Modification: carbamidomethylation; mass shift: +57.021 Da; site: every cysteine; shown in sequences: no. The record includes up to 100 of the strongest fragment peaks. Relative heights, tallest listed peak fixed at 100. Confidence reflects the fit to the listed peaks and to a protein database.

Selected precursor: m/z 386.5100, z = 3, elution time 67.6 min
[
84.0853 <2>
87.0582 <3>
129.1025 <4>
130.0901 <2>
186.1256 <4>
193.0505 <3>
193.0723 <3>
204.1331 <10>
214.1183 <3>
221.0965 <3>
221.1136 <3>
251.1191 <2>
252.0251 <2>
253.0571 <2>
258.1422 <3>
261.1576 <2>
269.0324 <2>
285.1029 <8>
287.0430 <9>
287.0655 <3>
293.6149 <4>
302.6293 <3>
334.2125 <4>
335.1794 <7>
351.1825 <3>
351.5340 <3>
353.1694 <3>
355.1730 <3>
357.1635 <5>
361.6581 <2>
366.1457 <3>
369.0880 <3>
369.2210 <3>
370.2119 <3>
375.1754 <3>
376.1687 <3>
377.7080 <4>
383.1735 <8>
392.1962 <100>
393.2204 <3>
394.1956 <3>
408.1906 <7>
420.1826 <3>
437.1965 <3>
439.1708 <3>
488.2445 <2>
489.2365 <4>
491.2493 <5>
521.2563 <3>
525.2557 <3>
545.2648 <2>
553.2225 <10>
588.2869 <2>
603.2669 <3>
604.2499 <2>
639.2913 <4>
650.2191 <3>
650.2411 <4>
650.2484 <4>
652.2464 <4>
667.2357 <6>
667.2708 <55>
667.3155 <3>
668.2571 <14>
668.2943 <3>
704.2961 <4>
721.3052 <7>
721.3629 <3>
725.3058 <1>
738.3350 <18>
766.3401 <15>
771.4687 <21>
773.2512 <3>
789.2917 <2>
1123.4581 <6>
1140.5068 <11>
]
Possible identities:
  M(+15.99)HPGNNVGMGK	secure
Formula: C46H76N16O15S2 | Mass error: -3.1 ppm | Explained intensity: 52% | Cleavages seen: 7 of 10 | Protein match: Large ribosomal subunit protein bL27 (rpmA, P56050) | Organism: Helicobacter pylori | Order taken from the database: M1-H2, P3-G4, G10-K11
Identified fragments:
y1-H2O: 129.10
y2-H2O: 186.13
y2: 204.13
int NV: 214.12
b2: 285.10
y3: 335.18
y4-NH3: 375.18
y4: 392.20
b4: 439.17
b5: 553.22
y6-NH3: 588.29
b6-CH4SO: 603.27
b6-NH3: 650.24
b6: 667.27
a7: 738.34
b7: 766.34

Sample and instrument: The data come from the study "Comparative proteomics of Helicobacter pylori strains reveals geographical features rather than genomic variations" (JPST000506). The sample: organism: Helicobacter pylori. The proteins underwent trypsin digestion.